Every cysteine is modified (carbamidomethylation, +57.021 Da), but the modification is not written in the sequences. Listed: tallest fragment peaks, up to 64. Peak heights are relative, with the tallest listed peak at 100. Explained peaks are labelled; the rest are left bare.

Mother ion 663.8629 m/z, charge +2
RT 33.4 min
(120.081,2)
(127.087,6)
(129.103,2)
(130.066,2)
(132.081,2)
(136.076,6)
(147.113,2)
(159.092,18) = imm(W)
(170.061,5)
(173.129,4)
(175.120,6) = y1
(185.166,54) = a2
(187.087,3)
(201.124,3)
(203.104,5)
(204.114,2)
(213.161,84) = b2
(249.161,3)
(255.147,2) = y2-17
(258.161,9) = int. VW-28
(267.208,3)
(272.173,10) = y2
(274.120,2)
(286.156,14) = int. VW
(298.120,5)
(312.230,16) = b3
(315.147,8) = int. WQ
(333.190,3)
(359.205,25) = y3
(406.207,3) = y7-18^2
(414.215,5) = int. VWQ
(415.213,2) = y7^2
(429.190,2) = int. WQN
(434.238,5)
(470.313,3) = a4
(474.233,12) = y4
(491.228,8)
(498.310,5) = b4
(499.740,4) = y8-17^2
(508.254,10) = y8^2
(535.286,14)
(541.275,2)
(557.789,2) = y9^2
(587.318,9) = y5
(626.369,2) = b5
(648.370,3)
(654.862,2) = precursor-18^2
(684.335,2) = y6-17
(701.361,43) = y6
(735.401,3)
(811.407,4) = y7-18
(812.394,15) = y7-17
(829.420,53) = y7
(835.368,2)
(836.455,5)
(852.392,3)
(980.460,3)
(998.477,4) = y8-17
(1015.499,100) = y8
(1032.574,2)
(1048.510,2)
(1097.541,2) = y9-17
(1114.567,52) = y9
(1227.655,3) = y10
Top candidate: VLVWQNLDSPR, 99%
PTMs: none; Calculated mass: 1325.7092 Da; Error: +1.6 ppm; Cleavages seen: 10 of 10; From protein: Low-density lipoprotein receptor-related protein 4 (LRP4, O75096); Protein's organism: Homo sapiens

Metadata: Organism of origin: Homo sapiens. The study asks how SETD5 drives stemness of colorectal cancer cells and whether it mediates OGT-catalyzed O-GlcNAcylation of RNA polymerase II. For mass spectrometry, Flag-tagged SETD5 was expressed in HEK293T cells together with OGT under OGA inhibitor (Thiamet-G) treatment, immunoprecipitated, and gel-digested to map its O-GlcNAcylation sites. Sample details: strain: HEK293T; material: cells, anti-FLAG immunoprecipitate (SETD5 gel band); genotype: Flag-SETD5 and OGT overexpression; treatment: Thiamet-G (OGA inhibitor); extract: anti-FLAG immunoprecipitation, in-gel tryptic digest. Proteins were digested with trypsin. Spectra were recorded on Orbitrap Fusion Lumos using HCD fragmentation.